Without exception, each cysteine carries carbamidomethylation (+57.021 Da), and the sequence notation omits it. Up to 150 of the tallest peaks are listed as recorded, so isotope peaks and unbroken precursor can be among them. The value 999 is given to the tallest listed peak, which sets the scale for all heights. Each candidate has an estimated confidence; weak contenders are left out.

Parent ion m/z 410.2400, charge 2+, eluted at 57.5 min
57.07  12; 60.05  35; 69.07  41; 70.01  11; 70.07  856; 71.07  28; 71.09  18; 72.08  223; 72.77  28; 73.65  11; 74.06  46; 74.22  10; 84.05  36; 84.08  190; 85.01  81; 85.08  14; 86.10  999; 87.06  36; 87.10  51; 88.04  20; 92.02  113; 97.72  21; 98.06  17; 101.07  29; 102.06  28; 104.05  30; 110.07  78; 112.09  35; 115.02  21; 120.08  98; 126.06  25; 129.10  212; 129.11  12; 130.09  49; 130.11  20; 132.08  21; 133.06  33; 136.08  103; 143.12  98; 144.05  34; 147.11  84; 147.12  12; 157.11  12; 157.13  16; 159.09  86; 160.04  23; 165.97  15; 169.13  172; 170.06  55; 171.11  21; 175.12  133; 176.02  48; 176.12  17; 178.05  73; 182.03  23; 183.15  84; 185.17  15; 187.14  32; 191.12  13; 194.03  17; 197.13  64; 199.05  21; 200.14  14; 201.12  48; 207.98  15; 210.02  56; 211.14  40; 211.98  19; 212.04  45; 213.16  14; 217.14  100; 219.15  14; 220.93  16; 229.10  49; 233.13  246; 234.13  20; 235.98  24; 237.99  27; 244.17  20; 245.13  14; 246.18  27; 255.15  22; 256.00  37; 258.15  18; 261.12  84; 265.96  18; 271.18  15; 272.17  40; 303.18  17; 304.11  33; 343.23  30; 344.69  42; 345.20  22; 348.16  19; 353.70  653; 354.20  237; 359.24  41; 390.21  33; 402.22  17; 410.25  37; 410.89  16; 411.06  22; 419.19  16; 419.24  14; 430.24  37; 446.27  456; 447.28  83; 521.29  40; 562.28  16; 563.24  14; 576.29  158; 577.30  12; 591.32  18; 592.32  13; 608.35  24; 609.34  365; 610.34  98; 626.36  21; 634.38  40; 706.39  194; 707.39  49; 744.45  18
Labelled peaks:
60.05  immonium S
70.07  immonium P
71.07  immonium P 13C
86.10  immonium L/I
87.10  immonium L/I 13C
112.09  immonium R-NH3
129.11  immonium R
136.08  immonium Y
157.11  y1-H2O
175.12  y1
176.12  y1 13C
183.15  a2
211.14  b2
233.13  int(PY-CO)
234.13  int(PY-CO) 13C
261.12  int(PY)
271.18  y2-NH3
344.69  y6-H2O²⁺
345.20  y6-H2O²⁺ 13C
348.16  int(PYS)
353.70  y6²⁺
354.20  y6²⁺ 13C
359.24  y3
419.19  int(PYSA)
446.27  y4
447.28  y4 13C
609.34  y5
610.34  y5 13C
706.39  y6
707.39  y6 13C
Peptide: IPYSAIR, probability 0.95
Monoisotopic mass: 818.4650 Da
Mass error: +0.5 ppm
Explained intensity: 57%
Order not shown by the fragments: A5-I6

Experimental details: The specimen is from Drosophila melanogaster. Sample details: material: whole adult flies; extract: anti-GFP immunoprecipitate. Digestion of the proteins employed trypsin. Spectra were acquired on Q Exactive.